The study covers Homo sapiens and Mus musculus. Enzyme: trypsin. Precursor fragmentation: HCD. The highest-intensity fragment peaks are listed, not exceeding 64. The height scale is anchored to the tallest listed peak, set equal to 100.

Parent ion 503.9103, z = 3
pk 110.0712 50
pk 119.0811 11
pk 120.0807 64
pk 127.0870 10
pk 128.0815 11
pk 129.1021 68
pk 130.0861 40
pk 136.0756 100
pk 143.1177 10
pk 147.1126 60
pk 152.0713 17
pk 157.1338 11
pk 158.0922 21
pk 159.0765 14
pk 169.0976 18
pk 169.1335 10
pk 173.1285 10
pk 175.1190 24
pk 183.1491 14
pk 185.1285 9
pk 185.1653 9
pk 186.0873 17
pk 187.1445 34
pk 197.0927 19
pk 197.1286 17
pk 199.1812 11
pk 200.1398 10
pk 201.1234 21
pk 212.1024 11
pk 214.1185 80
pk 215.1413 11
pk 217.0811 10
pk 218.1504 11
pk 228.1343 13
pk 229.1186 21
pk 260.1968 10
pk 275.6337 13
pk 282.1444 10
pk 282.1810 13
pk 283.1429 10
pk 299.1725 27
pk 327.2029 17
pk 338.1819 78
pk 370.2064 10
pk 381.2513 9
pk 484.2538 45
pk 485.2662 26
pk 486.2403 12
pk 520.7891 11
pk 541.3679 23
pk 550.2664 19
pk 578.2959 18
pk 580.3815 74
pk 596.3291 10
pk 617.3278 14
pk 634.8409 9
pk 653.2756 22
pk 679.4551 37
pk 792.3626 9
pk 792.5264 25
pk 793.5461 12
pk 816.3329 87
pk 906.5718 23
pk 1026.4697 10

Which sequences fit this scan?
#1 NALANPLYCPDYR	very high

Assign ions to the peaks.
* 136.0756 = Y immonium
* 816.3329 = y6
* 338.1819 = y2
* 484.2538 = b5
* 299.1725 = b3
* 175.1190 = y1
* 653.2756 = y5
* 158.0922 = a2
* 550.2664 = y4
* 186.0873 = b2
* 275.6337 = y4++
* 370.2064 = b4
* 282.1444 = b3-NH3
* 1026.4697 = y8

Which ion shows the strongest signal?
For m/z 136.0756, the assignment is Y immonium: the immonium ion of tyrosine.